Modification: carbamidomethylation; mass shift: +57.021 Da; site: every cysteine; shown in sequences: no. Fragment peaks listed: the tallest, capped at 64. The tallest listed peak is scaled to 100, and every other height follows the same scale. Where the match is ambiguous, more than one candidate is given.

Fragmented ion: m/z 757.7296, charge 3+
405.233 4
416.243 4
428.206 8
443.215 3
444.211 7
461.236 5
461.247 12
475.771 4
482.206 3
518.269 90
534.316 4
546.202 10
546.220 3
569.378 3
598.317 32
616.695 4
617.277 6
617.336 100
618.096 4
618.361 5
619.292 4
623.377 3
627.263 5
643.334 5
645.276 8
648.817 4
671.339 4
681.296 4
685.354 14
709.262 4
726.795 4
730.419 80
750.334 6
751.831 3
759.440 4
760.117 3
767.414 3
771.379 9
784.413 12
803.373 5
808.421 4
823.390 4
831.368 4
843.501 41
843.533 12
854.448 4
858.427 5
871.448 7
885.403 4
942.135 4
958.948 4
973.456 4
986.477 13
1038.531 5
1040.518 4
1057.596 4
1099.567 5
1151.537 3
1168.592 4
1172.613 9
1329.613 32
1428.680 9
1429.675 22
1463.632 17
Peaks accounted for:
- 461.247: y4
- 518.269: y5
- 617.336: y6
- 730.419: y7
- 843.501: y8
- 1057.596: y10
- 1172.613: y11
- 598.317: b6
- 685.354: b7
- 784.413: b8
- 871.448: b9
- 986.477: b10
- 1099.567: b11
- 1329.613: b13
- 1428.680: b14
- 443.215: int IDDV
Assignment: LQDAGLSVSDIDDVILVGGQTR, probability 99%
Chemical formula: C96H163N27O36 | Theoretical neutral mass: 2270.1754 Da | Precursor error: -3.7 ppm | Backbone bonds with an ion: 13 of 21 | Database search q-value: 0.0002 | Protein: Chaperone protein DnaK (dnaK, P0A6Z0) | Stretches of unproven order: L1-L6, G19-R22

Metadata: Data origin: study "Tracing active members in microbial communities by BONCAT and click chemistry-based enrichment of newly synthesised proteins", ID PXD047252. Organisms in this study: Saccharomyces cerevisiae and Escherichia coli str. K-12 substr. W3110. Sample details: extract: newly synthesised protein eluate (amino acid-blocked streptavidin beads). The enzyme used for digestion was trypsin. Spectrometer: Bruker Daltonics timsTOF series.